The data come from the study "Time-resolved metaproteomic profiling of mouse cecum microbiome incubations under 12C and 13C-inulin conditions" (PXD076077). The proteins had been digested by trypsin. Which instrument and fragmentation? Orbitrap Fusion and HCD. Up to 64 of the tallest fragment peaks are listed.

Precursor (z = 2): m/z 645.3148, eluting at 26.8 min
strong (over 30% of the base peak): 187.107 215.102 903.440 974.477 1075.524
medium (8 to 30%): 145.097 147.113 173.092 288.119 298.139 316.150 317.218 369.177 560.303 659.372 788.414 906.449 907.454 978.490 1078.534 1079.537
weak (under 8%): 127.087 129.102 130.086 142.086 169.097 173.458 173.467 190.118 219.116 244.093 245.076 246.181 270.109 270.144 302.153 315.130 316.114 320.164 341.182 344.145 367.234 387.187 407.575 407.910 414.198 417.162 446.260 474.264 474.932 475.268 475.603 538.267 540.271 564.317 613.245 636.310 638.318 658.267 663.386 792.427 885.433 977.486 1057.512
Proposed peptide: DVTADEVNEAVK (almost certain, 99%)
Chemical formula: C53H88N14O23
Calculated monoisotopic mass: 1288.6147 Da
Mass error: +0.3 ppm
Explained intensity: 78%
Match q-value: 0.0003
Precursor neutral mass: 1288.615 Da
Annotation:
  129.102 y1-H2O
  130.086 y1-NH3
  145.097 TA-CO internal
  147.113 y1
  173.092 TA internal
  187.107 a2
  215.102 b2
  244.093 NE internal
  245.076 DE internal
  246.181 y2
  270.109 TAD-H2O internal
  288.119 TAD internal
  298.139 b3-H2O
  315.130 NEA internal
  316.114 ADE internal
  316.150 b3
  317.218 y3
  344.145 DEV internal
  369.177 b4-H2O
  387.187 b4
  414.198 VNEA internal
  417.162 TADE internal
  446.260 y4
  538.267 y10²⁺
  560.303 y5
  613.245 b6-H2O
  636.310 prec-H2O²⁺
  659.372 y6
  788.414 y7
  885.433 y8-H2O
  903.440 y8
  974.477 y9
  1057.512 y10-H2O
  1075.524 y10